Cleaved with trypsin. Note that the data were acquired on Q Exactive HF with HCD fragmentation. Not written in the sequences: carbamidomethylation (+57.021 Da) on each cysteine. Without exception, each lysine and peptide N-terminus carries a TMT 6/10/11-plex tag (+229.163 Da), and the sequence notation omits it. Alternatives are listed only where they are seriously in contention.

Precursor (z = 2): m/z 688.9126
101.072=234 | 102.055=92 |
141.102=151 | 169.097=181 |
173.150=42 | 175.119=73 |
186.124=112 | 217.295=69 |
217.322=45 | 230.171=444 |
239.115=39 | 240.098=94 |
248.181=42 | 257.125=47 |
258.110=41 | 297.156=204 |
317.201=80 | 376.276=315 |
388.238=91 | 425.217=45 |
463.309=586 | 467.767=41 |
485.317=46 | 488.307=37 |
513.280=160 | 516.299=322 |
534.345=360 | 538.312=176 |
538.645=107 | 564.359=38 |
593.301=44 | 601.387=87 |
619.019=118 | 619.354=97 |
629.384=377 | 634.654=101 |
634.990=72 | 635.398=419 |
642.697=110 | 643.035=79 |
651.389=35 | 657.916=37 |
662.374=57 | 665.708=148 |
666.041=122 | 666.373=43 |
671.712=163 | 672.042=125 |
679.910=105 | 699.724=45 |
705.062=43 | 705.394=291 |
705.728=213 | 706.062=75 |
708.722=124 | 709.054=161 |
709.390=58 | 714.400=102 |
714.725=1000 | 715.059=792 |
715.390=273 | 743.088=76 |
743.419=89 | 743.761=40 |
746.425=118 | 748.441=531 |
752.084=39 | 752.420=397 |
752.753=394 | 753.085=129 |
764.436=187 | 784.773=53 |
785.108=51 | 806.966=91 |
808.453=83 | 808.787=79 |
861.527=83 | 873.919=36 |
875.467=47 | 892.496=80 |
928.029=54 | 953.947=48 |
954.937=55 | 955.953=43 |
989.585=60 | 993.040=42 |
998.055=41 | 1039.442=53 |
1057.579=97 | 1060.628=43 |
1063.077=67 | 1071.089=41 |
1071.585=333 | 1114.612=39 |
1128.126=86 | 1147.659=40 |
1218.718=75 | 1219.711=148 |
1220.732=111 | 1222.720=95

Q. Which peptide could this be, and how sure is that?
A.
- SAQLPSTSK - high

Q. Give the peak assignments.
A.
y1 376.276
y2 463.309
y3 564.359
y4 651.389
y5 748.441
y6 861.527
y7 989.585
y8 1060.628
b1 317.201
b2 388.238
b3 516.299
b4 629.384
a3 488.307
a4 601.387
precursor-H2O++ 679.910
Q immonium 101.072
cleaved tag 230.171

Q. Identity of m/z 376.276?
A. Assignment for m/z 376.276: y1, i.e. the last residue (K), charge 1+.